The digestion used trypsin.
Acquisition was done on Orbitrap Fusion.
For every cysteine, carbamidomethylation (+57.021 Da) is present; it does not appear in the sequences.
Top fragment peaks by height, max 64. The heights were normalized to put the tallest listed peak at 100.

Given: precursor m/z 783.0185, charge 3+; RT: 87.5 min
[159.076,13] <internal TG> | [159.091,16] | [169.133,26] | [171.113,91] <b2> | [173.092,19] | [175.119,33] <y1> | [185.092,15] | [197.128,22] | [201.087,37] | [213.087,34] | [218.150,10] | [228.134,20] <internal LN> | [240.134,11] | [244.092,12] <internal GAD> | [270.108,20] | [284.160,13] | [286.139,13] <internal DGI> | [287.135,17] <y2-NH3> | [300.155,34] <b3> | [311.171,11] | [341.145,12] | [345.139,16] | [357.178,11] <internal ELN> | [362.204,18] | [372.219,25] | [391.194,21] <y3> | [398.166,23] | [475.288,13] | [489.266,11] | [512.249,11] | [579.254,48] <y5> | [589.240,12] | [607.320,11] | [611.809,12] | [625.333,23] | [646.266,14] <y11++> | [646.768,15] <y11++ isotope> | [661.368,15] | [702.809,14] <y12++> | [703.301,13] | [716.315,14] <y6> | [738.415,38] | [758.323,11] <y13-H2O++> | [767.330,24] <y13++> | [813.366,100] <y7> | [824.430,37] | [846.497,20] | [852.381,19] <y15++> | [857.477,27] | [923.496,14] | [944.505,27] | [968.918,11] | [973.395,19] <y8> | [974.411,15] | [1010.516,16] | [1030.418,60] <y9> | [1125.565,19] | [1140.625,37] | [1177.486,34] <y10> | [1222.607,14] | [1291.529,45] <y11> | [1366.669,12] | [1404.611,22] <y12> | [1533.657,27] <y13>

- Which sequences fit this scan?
  VAETGADGIELNFGCPHGMSER
Chance of being right: 0.99
Probable co-eluting peptide: AESGPDSVYWLGSAK (2+, m/z 783.87): b2 201.087, y2 218.150, b4 345.139, y4 362.204, y5 475.288, y6 661.368, y7 824.430, y8 923.496, y11 1222.607, y13 1366.669